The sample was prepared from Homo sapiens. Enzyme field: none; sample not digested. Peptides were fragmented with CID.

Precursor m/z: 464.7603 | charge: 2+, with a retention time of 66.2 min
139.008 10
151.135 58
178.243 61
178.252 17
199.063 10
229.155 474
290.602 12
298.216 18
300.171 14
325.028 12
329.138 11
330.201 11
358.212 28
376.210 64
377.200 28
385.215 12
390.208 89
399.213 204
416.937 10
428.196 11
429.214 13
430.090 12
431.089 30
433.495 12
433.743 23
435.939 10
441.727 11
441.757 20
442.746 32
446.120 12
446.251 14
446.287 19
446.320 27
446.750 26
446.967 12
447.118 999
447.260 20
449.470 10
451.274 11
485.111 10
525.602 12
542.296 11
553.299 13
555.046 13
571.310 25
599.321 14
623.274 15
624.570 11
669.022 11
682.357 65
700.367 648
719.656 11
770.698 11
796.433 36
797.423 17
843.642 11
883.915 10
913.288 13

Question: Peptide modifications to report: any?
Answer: None.

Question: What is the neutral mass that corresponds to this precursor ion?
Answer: (m/z − 1.00728) × 2 = 927.506 Da.

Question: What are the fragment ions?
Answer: y2 +PL 229.16, y3 +T 330.20, y6 +PSG 571.31, b3 +IPF 358.21, b5 +PS 542.30, b6 +G 599.32, b7 +T 700.37, b8 +P 797.42, y6-H2O 553.30, b7-H2O 682.36, internal-PFPS 429.21

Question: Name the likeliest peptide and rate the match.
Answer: IPFPSGTPL [confident, 98%]